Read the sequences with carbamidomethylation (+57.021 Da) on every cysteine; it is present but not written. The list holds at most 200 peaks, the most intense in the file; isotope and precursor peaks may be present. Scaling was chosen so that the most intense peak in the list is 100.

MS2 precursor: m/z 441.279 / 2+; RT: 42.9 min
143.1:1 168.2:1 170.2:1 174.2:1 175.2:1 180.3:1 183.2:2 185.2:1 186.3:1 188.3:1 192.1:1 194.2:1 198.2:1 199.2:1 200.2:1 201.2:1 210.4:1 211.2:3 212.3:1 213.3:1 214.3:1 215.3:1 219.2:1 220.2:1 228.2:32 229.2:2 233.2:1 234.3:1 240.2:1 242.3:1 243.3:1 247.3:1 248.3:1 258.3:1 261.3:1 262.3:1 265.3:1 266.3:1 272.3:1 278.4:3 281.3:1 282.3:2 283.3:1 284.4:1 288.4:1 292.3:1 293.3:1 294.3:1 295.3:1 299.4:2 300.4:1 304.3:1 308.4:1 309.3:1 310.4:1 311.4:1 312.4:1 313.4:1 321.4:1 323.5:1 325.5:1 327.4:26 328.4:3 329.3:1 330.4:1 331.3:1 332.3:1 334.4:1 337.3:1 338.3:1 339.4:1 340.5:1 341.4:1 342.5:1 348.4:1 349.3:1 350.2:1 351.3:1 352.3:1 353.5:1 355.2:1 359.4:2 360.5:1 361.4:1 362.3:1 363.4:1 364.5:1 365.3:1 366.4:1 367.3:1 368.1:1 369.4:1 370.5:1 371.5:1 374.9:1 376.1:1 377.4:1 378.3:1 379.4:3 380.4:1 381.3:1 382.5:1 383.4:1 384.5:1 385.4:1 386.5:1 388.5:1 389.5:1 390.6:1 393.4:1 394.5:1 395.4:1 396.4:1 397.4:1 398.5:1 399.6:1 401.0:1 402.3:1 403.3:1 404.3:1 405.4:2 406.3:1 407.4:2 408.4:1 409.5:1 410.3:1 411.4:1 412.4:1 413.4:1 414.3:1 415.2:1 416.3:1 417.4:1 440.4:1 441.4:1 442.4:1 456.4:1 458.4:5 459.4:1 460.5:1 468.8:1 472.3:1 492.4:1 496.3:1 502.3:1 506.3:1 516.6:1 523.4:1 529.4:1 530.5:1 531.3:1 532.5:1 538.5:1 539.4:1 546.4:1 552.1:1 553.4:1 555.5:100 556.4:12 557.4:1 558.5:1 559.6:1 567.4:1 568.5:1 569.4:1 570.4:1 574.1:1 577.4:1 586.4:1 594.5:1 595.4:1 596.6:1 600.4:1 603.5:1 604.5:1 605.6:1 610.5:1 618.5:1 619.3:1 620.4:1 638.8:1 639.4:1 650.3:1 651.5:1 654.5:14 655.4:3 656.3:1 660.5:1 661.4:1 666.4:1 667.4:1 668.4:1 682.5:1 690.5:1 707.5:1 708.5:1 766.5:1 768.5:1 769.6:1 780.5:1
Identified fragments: 555.5 -> y5, 228.2 -> b2, 327.4 -> b3, 654.5 -> y6, 556.4 -> y5 M+1, 458.4 -> y4, 211.2 -> b2-NH3, 655.4 -> y6 M+1, 278.4 -> y5^2, 459.4 -> y4 M+1
Match: LNVPVALR
Reliability: 99%
Runners-up: none close
Formula: C40H72N12O10; Calculated monoisotopic mass: 880.5494 Da; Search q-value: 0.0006; Taxon: Pseudomonas putida; Precursor neutral mass: 880.543 Da; Stretches of unproven order: L1-N2, V5-R8

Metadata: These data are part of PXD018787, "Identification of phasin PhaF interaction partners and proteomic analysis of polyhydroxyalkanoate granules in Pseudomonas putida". Species sampled: Pseudomonas putida KT2440. The sample: strain: KT2440; material: PHA granules; medium: M63 nitrogen-limited minimal medium with 15 mM sodium octanoate; time: 24 hours; extract: sucrose gradient granule isolation. The sample was digested using trypsin. These are CID spectra acquired on LTQ Orbitrap Velos. The fragment scans are low resolution (about ±0.5 m/z).